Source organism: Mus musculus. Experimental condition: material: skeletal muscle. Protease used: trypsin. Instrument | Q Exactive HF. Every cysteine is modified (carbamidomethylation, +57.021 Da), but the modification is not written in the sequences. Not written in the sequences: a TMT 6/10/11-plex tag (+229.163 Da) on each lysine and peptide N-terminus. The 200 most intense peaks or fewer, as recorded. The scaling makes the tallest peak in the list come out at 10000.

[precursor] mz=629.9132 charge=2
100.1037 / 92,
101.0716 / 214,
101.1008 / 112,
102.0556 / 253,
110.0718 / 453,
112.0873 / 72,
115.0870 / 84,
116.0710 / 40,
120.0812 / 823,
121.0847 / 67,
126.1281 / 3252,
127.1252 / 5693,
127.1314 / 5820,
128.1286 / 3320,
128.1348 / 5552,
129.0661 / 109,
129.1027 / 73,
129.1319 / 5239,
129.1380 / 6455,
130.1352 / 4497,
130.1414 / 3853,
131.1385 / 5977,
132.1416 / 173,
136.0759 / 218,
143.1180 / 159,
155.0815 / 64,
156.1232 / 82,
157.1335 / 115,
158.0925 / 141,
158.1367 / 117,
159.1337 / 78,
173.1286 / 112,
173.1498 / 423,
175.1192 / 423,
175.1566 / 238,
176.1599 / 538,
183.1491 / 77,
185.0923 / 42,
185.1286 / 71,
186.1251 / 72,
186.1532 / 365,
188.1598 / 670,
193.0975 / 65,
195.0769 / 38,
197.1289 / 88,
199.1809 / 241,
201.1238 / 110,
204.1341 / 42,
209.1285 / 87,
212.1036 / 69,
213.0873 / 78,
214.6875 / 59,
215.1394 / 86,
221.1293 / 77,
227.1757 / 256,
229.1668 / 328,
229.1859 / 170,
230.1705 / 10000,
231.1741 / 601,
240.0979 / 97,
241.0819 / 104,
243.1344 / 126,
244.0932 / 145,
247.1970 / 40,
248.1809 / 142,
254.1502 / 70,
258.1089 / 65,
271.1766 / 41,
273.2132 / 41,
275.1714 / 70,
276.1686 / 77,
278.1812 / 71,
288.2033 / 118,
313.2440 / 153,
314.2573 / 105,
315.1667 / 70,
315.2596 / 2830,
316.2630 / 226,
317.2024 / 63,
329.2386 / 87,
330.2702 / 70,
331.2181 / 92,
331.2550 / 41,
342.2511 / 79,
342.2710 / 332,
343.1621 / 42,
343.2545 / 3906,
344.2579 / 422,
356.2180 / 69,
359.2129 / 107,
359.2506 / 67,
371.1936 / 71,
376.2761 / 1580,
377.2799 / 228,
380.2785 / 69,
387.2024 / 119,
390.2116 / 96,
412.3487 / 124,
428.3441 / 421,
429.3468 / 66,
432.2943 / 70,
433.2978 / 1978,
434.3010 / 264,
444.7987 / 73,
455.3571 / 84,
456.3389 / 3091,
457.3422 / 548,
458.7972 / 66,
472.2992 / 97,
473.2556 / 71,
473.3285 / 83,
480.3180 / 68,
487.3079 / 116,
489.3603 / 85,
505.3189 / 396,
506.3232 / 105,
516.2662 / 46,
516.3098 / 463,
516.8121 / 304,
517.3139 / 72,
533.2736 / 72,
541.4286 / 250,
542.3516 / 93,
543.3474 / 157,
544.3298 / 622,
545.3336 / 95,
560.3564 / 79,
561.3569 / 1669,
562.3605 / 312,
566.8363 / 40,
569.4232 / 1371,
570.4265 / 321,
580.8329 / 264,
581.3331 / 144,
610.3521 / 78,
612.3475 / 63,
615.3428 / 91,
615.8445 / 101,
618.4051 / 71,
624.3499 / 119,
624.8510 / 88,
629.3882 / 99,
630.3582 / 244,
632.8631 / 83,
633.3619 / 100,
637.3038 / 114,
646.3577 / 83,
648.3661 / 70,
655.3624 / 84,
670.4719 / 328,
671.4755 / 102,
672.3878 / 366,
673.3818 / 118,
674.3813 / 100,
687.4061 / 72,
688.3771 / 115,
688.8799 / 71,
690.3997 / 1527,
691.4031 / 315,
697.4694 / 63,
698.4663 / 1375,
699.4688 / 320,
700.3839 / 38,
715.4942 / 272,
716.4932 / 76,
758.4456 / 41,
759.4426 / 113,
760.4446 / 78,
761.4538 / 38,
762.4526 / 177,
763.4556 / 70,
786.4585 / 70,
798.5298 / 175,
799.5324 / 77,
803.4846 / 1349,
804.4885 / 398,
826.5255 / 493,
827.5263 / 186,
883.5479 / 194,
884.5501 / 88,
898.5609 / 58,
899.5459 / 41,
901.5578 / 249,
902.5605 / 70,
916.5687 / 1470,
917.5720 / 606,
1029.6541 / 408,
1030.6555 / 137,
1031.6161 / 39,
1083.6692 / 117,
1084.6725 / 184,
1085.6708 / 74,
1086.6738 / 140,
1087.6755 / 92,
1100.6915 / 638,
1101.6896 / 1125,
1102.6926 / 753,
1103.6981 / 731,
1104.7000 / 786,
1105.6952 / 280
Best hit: ILLEQGK
Estimated probability: 0.98
Chemical formula: C52[13C]8H105N11[15N]2O15
Theoretical neutral mass: 1257.8062 Da
Precursor mass error: +4.5 ppm
Residues the ladder does not order: none
Peak labels: 230.1705 [tag ion]; 129.1380 [tag reporter]; 131.1385 [tag reporter]; 127.1314 [tag reporter]; 127.1252 [tag reporter]; 128.1348 [tag reporter]; 129.1319 [tag reporter]; 130.1352 [tag reporter]; 343.2545 [b1]; 130.1414 [tag reporter]; 128.1286 [tag reporter]; 126.1281 [tag reporter]; 456.3389 [b2]; 315.2596 [a1]; 433.2978 [y2]; 561.3569 [y3]; 376.2761 [y1]; 690.3997 [y4]; 916.5687 [y6]; 698.4663 [b4]; 569.4232 [b3]; 803.4846 [y5]; 544.3298 [y3-NH3]; 917.5720 [y6 M+1]; 231.1741 [tag ion M+1]; 457.3422 [b2 M+1]; 826.5255 [b5]; 344.2579 [b1 M+1]; 428.3441 [a2]; 804.4885 [y5 M+1]; 672.3878 [y4-H2O]; 670.4719 [a4]; 570.4265 [b3 M+1]; 699.4688 [b4 M+1]; 691.4031 [y4 M+1]; 562.3605 [y3 M+1]; 434.3010 [y2 M+1]; 227.1757 [int LL]; 102.0556 [imm(E)]; 541.4286 [a3]; 199.1809 [int LL-CO]; 377.2799 [y1 M+1]; 316.2630 [a1 M+1]; 101.0716 [imm(Q)]; 883.5479 [b6]; 827.5263 [b5 M+1]; 798.5298 [a5]; 132.1416 [tag reporter M+1]; 543.3474 [y3-H2O]; 243.1344 [int LE]; 671.4755 [a4 M+1]; 240.0979 [int EQ-H2O]; 545.3336 [y3-NH3 M+1]; 884.5501 [b6 M+1]; 215.1394 [int LE-CO]; 799.5324 [a5 M+1]; 371.1936 [int LEQ]; 786.4585 [y5-NH3]; 356.2180 [int LLE]; 359.2506 [y1-NH3]; 429.3468 [a2 M+1]; 258.1089 [int EQ]; 898.5609 [y6-H2O]; 899.5459 [y6-NH3]